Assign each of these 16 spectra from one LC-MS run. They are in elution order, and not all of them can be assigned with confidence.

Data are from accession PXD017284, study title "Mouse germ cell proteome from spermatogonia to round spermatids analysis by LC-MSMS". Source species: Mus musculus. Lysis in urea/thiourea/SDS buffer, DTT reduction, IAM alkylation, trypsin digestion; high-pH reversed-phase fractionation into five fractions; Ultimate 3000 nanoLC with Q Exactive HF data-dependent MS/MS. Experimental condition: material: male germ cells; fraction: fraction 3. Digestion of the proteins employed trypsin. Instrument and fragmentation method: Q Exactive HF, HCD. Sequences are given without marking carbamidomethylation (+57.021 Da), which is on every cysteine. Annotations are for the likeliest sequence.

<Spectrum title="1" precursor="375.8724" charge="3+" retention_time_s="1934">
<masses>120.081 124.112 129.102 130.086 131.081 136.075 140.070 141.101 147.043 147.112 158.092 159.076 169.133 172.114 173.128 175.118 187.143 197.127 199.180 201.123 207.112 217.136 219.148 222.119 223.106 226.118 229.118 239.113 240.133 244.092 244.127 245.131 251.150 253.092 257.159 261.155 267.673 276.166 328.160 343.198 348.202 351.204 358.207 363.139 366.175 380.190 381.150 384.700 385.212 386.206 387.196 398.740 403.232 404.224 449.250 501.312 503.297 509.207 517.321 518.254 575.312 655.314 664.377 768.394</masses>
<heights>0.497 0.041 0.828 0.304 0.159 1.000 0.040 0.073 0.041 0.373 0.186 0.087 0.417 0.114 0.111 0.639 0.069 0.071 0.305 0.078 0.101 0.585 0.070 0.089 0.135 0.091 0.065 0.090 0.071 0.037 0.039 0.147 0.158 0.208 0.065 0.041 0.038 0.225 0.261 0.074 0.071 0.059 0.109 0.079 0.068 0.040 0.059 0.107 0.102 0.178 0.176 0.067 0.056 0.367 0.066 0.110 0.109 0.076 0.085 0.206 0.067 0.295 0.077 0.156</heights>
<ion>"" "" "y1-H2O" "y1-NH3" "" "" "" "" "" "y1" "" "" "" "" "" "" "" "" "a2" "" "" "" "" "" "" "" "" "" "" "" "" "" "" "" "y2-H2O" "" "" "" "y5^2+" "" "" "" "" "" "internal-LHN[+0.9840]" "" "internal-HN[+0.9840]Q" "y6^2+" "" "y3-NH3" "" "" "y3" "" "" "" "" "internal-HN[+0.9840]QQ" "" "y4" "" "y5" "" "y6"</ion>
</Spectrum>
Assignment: LLMLHN[+0.9840]QQK
Conf.: 98%
Formula: C49H84N14O14S
Precursor error: -5.2 ppm
Cleavages seen: 5 of 8

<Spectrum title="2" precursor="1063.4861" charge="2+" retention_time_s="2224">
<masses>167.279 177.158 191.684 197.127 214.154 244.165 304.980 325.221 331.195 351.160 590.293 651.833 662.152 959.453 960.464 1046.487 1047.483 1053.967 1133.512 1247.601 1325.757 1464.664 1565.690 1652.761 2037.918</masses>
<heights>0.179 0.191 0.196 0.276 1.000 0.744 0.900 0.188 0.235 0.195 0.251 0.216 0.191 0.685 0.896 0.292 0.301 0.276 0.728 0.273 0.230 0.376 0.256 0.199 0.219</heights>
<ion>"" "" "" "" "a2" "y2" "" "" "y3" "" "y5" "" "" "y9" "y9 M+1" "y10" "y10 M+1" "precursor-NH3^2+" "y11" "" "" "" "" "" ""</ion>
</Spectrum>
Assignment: QISGSSTGCLSSPNASMQSPK at M+2
Conf.: 90%
Formula: C84H142N26O34S2
Cleavages seen: 6 of 20

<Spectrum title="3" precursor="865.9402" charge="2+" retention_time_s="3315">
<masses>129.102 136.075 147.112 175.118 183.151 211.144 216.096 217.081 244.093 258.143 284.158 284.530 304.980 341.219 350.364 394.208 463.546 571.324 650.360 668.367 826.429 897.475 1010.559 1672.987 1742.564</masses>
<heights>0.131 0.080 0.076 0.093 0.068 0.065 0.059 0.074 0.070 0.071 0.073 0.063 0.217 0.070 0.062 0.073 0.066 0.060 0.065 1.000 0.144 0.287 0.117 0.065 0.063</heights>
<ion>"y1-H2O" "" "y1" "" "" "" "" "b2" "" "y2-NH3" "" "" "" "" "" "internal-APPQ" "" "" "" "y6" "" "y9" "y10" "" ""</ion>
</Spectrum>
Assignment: ESLTASMLASAPPQAQK at M+1
Conf.: 90%
Formula: C73H124N20O26S
Cleavages seen: 5 of 16

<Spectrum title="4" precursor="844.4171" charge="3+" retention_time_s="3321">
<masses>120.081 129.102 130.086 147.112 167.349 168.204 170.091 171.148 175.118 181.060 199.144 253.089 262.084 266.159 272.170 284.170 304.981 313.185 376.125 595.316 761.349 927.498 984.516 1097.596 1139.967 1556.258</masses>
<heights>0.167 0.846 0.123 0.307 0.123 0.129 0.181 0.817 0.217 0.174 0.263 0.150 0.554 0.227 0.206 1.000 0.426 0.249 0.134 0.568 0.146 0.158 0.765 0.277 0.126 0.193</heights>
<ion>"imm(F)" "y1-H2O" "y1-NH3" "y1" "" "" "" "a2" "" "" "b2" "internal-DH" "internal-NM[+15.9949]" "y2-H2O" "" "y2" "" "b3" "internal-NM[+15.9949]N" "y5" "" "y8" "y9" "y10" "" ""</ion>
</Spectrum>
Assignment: VVNM[+15.9949]NQQSDTADLLGGFKPVDHK at M+2
Conf.: 90%
Formula: C108H173N31O37S
Cleavages seen: 8 of 22

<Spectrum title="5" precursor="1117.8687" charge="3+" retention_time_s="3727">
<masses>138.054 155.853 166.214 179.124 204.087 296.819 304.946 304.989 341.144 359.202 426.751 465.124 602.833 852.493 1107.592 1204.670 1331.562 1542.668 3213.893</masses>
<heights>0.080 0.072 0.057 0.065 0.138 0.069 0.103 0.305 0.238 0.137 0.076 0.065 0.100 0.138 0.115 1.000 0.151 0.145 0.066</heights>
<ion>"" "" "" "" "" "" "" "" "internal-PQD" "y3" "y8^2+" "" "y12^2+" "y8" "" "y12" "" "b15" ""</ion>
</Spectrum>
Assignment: TSSDSALHTSVMNPNPQDTYPGPTPPSVLPSR at M+1
Conf.: 60%
Competing matches: none of these (40%)

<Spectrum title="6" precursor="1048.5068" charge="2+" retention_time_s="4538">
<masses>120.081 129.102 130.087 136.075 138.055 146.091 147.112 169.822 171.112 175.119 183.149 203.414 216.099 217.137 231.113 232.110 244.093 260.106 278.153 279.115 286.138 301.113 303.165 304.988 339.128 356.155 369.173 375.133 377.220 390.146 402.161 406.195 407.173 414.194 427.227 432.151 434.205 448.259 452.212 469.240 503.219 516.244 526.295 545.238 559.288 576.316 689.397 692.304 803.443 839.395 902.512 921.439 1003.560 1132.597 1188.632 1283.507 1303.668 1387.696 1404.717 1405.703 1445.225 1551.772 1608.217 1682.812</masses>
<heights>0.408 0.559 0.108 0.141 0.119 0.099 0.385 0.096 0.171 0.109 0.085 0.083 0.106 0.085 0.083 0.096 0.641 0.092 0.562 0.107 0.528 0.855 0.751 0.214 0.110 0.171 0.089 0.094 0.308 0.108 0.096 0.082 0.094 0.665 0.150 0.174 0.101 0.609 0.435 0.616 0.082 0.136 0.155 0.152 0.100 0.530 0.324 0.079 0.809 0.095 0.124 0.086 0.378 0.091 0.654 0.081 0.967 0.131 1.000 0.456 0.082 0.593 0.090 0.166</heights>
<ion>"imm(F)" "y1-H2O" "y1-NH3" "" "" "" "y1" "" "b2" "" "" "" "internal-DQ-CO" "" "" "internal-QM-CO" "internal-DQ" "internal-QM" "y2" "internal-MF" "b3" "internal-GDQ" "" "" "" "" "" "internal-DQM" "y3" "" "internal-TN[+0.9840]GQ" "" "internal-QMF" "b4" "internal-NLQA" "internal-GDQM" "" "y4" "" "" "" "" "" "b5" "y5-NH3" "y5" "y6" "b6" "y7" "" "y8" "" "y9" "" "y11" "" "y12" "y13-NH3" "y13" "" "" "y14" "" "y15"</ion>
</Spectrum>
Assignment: LGDQMFTN[+0.9840]GQTVNLQAVMK
Conf.: 99%
Formula: C89H146N24O30S2
Precursor error: -4.2 ppm
Cleavages seen: 16 of 18

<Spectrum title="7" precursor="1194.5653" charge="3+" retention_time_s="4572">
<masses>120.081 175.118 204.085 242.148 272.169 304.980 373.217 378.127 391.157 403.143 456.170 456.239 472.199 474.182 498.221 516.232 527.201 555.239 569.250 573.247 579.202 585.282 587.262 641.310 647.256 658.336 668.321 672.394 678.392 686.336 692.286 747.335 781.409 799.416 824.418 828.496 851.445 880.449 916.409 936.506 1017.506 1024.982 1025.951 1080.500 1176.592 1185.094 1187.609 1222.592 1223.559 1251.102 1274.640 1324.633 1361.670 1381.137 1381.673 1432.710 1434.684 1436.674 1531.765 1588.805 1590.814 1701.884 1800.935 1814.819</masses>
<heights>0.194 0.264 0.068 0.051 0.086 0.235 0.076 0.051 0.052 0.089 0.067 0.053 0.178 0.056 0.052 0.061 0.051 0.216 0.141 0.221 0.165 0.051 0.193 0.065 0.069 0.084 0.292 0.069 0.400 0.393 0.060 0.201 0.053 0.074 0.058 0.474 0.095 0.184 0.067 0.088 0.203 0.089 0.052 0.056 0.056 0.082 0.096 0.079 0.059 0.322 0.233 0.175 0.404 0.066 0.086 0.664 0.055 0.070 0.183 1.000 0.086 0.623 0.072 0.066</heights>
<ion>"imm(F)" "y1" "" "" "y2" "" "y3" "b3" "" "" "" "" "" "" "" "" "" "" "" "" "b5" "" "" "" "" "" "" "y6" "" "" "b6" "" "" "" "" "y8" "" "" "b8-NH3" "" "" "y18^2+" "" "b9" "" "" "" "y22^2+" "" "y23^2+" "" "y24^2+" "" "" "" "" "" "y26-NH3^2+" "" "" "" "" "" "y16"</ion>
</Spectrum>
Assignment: FDDNSIQLFGPGIQPHHCDLTNMDGVVTVTPR at M+1
Conf.: 90%
Formula: C155H238N44O50S2
Cleavages seen: 13 of 31

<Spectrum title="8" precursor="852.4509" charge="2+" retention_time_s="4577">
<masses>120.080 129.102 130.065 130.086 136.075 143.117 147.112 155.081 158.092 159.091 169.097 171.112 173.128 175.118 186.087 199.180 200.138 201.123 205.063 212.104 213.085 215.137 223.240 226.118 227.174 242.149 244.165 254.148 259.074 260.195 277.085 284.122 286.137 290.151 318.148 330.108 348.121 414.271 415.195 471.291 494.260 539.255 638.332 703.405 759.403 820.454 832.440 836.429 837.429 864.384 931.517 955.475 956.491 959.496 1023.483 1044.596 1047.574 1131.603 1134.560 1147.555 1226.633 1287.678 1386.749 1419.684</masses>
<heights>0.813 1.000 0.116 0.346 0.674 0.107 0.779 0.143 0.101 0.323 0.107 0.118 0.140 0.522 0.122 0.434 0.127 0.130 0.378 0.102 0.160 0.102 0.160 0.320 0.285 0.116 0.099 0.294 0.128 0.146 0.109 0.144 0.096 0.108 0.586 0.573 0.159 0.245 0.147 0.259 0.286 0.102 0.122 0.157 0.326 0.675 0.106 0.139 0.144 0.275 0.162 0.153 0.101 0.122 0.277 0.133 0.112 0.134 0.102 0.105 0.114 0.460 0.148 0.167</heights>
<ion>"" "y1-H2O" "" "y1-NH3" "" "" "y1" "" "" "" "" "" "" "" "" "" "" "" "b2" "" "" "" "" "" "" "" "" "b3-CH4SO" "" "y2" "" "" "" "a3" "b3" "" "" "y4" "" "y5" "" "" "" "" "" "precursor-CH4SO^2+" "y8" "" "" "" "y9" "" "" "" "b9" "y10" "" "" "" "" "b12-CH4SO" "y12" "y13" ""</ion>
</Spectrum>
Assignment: M[+15.9949]GLVDQLVEPLGPGIK, carrying a sodium ion in place of a proton (+21.982 Da) at an undetermined site
Conf.: 90%

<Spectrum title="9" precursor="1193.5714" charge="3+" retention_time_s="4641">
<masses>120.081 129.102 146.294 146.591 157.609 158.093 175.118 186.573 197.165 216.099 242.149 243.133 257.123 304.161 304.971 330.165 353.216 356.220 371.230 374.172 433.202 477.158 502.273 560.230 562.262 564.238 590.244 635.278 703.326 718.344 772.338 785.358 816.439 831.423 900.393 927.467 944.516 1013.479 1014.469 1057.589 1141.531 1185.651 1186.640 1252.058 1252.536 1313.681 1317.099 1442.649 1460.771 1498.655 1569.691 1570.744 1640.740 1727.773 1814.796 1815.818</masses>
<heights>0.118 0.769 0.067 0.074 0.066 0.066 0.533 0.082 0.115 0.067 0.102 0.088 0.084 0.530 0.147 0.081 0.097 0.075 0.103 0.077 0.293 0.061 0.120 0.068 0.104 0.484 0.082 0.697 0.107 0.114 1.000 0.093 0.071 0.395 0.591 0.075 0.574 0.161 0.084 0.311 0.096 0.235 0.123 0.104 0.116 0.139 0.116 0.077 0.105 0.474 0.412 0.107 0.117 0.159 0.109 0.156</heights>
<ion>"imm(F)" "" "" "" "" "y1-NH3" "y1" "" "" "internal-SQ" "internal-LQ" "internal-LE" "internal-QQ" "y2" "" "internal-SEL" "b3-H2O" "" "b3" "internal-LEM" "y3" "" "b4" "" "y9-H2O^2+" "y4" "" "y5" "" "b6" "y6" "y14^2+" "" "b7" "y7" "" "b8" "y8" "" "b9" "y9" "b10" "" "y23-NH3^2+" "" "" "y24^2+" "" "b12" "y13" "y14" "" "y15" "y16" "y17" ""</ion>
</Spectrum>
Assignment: KLEMSELLLQQFSSQSSAAGGNEQLQHAMEER at M+2
Conf.: 99%
Formula: C149H242N44O54S2
Cleavages seen: 22 of 31

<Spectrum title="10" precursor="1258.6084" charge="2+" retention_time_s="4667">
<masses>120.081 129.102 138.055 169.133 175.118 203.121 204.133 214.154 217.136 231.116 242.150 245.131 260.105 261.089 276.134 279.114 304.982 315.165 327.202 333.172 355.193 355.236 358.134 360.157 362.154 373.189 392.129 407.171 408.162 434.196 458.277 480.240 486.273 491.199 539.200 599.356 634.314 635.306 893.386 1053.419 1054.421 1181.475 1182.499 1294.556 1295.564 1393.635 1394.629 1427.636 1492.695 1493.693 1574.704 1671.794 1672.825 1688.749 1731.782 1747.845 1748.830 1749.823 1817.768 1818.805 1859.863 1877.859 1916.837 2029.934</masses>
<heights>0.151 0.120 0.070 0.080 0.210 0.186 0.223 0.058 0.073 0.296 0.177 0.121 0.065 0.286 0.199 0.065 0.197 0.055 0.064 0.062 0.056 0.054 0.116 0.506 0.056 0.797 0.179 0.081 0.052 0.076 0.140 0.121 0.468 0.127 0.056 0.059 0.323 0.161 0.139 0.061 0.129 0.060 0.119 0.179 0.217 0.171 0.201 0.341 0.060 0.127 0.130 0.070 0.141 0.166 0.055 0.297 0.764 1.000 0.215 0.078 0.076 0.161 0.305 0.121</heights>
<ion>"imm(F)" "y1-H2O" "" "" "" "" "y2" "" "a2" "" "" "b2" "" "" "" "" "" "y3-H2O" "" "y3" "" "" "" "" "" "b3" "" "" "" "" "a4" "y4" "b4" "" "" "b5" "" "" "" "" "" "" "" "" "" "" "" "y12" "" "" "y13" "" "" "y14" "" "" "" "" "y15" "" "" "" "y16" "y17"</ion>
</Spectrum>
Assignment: LMQLIVENFPSYRDEAEFEGK at M+1
Conf.: 99%
Formula: C113H171N27O36S
Cleavages seen: 11 of 20

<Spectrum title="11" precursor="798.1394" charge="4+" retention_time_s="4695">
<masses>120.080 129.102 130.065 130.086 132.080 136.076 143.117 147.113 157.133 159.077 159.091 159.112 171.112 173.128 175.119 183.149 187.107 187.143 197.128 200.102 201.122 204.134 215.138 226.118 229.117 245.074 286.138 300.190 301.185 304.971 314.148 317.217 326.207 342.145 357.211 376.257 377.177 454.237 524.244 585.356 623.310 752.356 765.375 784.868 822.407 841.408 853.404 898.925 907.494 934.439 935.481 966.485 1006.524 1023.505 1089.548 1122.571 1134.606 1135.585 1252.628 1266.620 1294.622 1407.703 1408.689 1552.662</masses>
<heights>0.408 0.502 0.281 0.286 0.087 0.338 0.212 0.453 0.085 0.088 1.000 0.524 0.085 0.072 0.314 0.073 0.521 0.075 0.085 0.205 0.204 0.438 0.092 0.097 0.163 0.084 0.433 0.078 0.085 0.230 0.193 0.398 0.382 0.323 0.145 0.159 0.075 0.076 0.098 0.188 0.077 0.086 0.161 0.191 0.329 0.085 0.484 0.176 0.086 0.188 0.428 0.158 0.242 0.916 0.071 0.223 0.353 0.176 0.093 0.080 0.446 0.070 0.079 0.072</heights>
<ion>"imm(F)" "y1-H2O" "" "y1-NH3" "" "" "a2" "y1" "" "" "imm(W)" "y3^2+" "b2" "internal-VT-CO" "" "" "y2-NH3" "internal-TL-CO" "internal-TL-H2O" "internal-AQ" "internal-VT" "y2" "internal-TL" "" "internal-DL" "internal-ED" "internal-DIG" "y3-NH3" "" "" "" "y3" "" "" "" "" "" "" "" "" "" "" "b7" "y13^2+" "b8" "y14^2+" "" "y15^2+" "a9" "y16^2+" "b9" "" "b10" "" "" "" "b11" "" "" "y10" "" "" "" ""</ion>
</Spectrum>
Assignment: AVTLHDQGIAQWADLSSQFCLREEDIGK at M+2
Conf.: 98%
Formula: C138H215N39O46S
Cleavages seen: 14 of 27

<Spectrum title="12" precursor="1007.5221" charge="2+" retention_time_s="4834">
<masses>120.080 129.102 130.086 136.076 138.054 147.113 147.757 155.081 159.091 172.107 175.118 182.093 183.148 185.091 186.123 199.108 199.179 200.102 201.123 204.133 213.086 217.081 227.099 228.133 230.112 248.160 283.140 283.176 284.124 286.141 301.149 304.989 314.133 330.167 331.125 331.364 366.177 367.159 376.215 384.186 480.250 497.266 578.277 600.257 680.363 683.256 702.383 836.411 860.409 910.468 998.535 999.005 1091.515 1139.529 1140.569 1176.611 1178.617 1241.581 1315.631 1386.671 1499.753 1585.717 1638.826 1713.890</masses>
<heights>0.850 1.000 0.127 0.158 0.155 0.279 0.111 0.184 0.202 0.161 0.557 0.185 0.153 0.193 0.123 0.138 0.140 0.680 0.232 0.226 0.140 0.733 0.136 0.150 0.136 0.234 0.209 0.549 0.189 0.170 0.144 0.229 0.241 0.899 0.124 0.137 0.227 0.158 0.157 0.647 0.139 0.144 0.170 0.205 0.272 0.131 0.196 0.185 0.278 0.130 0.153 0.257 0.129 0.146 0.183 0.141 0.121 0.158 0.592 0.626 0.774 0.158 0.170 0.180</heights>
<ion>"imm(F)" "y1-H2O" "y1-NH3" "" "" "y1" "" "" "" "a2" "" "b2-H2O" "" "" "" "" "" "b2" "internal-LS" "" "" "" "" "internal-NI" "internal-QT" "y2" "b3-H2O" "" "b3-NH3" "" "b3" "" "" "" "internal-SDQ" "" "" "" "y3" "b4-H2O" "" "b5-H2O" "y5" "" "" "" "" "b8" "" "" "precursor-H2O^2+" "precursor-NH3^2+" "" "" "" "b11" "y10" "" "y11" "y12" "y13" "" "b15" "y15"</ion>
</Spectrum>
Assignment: QATTIIADNIIFLSDQTK plus a sodium ion in place of a proton (+21.982 Da), site not determined
Conf.: 90%

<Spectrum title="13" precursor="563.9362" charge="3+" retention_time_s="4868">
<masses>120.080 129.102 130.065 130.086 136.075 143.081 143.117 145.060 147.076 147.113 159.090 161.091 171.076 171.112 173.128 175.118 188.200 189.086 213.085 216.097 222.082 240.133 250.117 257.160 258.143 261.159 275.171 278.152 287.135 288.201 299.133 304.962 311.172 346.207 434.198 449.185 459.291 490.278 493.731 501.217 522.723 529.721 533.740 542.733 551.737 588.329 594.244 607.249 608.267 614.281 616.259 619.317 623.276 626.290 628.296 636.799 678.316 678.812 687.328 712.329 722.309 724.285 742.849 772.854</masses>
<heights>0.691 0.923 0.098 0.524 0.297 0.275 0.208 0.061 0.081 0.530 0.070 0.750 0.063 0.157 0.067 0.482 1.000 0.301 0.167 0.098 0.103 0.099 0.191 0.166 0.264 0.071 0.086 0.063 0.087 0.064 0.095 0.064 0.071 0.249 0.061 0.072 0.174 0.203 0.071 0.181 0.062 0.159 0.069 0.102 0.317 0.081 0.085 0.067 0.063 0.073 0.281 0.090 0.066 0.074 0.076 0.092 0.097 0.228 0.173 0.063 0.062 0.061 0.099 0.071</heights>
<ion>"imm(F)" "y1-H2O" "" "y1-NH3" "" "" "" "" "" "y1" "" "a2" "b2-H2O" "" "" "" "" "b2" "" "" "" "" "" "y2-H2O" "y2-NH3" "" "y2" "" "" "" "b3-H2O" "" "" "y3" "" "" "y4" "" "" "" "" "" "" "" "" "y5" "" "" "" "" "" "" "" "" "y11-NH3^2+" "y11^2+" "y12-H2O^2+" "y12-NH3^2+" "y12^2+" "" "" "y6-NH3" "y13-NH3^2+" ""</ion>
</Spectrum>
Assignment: TSQTVATFLDELAQK + a calcium ion in place of two protons (+37.947 Da) (site open)
Conf.: 90%

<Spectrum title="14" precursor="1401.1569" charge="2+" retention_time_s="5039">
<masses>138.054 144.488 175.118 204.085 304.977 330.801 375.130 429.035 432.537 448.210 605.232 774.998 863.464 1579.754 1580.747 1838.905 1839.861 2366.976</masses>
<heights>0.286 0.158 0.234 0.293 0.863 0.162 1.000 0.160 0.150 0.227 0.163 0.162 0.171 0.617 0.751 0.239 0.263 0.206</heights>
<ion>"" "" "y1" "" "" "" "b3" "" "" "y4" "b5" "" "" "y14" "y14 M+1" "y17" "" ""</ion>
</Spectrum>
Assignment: DMQMVDLQTGTPWESVTFTALGTDR at M+2
Conf.: 90%
Formula: C120H187N31O42S2
Cleavages seen: 6 of 24

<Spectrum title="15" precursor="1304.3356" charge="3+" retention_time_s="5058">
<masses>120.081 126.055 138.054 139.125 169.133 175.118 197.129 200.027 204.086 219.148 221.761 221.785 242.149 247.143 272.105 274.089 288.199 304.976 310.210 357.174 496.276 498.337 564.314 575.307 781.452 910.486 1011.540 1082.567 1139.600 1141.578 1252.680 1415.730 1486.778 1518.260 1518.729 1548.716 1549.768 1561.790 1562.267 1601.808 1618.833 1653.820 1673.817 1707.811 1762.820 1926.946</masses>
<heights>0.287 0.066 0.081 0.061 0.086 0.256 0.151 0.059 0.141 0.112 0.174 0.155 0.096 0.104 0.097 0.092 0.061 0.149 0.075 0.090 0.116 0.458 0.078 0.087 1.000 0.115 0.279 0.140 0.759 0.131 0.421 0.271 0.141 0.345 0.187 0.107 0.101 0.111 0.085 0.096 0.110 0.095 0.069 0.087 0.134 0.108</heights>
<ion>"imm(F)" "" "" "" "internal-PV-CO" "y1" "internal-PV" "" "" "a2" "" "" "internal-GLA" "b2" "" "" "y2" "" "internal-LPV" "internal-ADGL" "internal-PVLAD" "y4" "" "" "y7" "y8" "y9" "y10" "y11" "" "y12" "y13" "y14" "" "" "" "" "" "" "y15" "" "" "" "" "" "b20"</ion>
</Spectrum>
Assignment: VFADGLALSPAGGAADRDELPVLADAYLGATEPGEPLLR at M+3
Conf.: 90%
Formula: C174H275N45O57
Cleavages seen: 14 of 38

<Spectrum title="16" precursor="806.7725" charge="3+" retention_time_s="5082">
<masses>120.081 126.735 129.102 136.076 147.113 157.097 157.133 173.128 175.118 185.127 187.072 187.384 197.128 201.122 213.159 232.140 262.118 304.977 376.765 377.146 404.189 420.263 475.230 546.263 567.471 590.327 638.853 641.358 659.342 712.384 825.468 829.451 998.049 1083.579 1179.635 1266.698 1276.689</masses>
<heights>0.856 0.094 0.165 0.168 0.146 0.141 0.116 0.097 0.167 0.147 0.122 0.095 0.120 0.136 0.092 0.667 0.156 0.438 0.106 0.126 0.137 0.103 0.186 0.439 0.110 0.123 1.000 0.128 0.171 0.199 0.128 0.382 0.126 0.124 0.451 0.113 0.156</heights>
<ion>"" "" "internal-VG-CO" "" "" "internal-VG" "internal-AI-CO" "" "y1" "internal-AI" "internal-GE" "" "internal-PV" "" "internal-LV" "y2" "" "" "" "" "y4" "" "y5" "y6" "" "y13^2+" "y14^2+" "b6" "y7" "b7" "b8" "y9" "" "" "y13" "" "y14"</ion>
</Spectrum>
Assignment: LGEELVAIVESPPGPVGLLAAGDGR at M+2
Conf.: 99%
Formula: C107H178N28O35
Cleavages seen: 12 of 24